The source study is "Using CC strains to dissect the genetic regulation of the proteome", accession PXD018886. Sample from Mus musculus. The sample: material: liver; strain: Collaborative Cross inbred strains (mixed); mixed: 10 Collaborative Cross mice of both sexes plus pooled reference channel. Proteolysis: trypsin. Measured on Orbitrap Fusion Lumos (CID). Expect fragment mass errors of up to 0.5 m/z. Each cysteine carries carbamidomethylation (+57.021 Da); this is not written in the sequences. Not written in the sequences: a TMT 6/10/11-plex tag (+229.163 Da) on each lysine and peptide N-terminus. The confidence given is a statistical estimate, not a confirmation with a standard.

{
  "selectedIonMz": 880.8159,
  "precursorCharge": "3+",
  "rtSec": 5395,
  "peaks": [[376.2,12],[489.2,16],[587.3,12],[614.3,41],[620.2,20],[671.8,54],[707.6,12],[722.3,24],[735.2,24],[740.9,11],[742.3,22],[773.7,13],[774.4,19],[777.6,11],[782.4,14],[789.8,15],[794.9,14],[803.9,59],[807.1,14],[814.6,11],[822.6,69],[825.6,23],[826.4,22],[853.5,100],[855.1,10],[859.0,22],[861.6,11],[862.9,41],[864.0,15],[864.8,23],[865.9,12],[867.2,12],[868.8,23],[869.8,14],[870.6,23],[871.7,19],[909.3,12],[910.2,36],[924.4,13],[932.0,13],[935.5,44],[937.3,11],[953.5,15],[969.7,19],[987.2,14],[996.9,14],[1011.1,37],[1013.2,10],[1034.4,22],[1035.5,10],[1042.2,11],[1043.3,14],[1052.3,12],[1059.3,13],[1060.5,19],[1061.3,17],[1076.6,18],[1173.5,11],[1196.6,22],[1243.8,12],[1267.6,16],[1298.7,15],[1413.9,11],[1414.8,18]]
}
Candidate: KPGQGWDDTYVLSDMLK [99%]
PTMs: only the fixed ones | Calculated mass: 2639.4238 Da | Share of listed intensity explained: 49% | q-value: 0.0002 | From protein: eEF1A lysine and N-terminal methyltransferase (Mettl13, Q91YR5) | Taxon: Mus musculus | Residues the ladder does not order: P2-D7
Peak assignments: 853.5 [b11++] | 822.6 [y5+] | 803.9 [b10++] | 671.8 [b8++] | 935.5 [y6+] | 614.3 [b7++] | 1011.1 [b14++] | 910.2 [b12++] | 735.2 [y4+] | 722.3 [b9++] | 1034.4 [y7+] | 620.2 [y3+] | 1076.6 [b15++] | 489.2 [y2+] | 953.5 [b13++] | 1298.7 [y9+] | 794.9 [b10-H2O++] | 376.2 [y1+] | 587.3 [b1+] | 707.6 [y10++] | 1035.5 [y7+ 13C]